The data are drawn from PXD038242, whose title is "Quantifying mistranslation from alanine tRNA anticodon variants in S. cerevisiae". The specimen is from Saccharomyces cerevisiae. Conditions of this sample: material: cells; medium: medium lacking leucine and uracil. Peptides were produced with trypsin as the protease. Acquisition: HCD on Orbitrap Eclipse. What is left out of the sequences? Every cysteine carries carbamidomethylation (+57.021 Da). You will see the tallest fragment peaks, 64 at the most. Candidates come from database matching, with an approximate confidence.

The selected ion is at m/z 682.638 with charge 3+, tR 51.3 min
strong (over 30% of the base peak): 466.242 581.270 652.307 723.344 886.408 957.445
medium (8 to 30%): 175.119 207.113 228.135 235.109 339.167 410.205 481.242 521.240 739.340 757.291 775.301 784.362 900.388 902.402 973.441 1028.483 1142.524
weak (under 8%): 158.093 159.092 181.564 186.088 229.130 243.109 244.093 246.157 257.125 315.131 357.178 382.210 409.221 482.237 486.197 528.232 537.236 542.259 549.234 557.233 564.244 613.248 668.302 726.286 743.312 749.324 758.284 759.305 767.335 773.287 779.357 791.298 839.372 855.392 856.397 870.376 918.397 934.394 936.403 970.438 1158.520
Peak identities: y1+ +R 175.119, y4+ +GYS 482.237, y6+ +AD 668.302, y7+ +A 739.340, y8+ +Y 902.402, y9+ +A 973.441, y11+ +NA 1158.520, b7+ 775.301, y1-NH3+ 158.093, b7-H2O+ 757.291, b8-H2O+ 870.376, W immonium 159.092
Leading candidate: W[Oxidation]AGNSNELNAAYAADGYSR, 35%